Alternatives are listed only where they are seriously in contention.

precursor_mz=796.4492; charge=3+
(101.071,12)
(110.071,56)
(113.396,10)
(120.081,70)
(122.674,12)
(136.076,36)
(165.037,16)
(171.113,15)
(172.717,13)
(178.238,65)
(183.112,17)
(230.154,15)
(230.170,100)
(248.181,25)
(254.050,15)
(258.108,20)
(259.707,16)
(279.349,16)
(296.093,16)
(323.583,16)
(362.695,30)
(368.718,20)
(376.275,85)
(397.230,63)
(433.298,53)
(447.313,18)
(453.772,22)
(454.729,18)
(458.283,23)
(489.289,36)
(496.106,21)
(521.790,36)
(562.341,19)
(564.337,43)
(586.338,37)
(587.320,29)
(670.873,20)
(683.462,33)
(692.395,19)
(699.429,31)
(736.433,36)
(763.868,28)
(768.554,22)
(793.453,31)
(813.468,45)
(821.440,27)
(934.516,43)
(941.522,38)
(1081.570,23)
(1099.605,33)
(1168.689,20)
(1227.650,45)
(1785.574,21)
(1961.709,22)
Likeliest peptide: [+229.1629]-LNELNQTGQILLEQMGK[+229.1629] 0.99
Chemical formula: C98[13C]8H181N25[15N]2O32S
Error: -1.6 ppm
Explained intensity: 38%
Backbone bonds with an ion: 12 of 16
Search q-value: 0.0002
Neutral mass: 2386.326 Da
Order taken from the database: L1-E3, T7-G8
Fragment ions: tag ion at 230.170 | y1 at 376.275 | y2 at 433.298 | b5 at 813.468 | b9 at 1227.650 | y3 at 564.337 | y6 at 934.516 | b6 at 941.522 | b3 at 586.338 | b8 at 1099.605 | b4 at 699.429 | y5 at 821.440 | b8-18 at 1081.570 | y4 at 692.395 | imm Q at 101.071

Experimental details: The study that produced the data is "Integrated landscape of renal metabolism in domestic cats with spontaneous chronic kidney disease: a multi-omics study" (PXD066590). Species of origin: Felis catus. The sample: material: kidney medulla. The protein sample was treated with trypsin for digestion. Tandem mass spectra were obtained on Orbitrap Fusion Lumos.